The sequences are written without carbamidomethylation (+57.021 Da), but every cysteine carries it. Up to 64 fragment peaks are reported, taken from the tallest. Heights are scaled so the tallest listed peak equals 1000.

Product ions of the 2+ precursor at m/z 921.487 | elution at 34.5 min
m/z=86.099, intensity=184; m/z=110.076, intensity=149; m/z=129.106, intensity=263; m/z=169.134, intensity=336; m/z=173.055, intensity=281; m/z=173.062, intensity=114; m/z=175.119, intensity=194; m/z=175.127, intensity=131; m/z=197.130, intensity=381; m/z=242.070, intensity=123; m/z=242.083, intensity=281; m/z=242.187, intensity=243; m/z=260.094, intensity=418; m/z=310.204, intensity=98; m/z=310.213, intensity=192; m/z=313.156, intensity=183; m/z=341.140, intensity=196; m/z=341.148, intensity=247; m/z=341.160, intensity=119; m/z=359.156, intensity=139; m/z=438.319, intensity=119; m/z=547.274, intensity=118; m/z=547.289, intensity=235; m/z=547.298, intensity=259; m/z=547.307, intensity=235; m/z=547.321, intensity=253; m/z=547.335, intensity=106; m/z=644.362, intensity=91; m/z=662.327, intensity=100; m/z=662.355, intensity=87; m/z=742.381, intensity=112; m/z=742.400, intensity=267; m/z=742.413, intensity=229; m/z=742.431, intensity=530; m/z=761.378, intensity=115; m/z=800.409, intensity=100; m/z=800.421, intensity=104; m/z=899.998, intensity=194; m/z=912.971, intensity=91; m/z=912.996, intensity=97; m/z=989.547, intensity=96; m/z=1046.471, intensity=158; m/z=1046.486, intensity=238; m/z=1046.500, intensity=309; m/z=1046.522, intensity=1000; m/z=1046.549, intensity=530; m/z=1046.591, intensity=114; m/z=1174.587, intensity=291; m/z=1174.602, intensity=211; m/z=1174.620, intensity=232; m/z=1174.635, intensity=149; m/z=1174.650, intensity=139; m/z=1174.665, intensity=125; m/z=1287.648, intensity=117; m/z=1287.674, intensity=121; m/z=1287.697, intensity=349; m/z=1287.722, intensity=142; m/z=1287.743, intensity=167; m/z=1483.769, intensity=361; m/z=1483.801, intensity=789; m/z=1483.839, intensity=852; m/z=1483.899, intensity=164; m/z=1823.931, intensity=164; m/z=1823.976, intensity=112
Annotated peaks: 175.119 [y1], 547.298 [y5], 662.327 [y6], 1046.522 [y10], 1174.620 [y11], 1287.697 [y12], 644.362 [y12^2], 1483.839 [y14], 742.413 [y14^2], 173.055 [b1], 359.156 [b3], 341.148 [b3-H2O], 912.971 [parent-NH3^2], 310.213 [int. PVL], 86.099 [imm(L/I)]
Interpretation: [Carbamyl]-ESVPVLKGEVVDAAVMR
Probability correct: 85%
Runners-up: none found
Modifications: carbamylation on the N-terminus
Calculated monoisotopic mass: 1840.9717 Da
Intensity explained: 30%
Cleavages seen: 8 of 16
Measured neutral mass: 1840.959 Da
Stretches of unproven order: S2-V3, P4-V5, G8-V11, A13-M16

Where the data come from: Sample organism: Streptomyces globisporus. Streptomyces isolates from the rhizosphere of wild medicinal plants are screened for novel bioactive compounds, with shotgun proteomics used to support discovery and characterization. Isolates were grown in ISP-4 broth for three days and their intracellular proteins were profiled. Recorded for this sample: material: mycelium; setting: rhizosphere isolate of wild medicinal plants; medium: ISP-4 broth; time: 3 days growth; extract: intracellular proteins, tryptic digest. Cleavage enzyme: trypsin. What were the spectra measured on? TripleTOF 5600.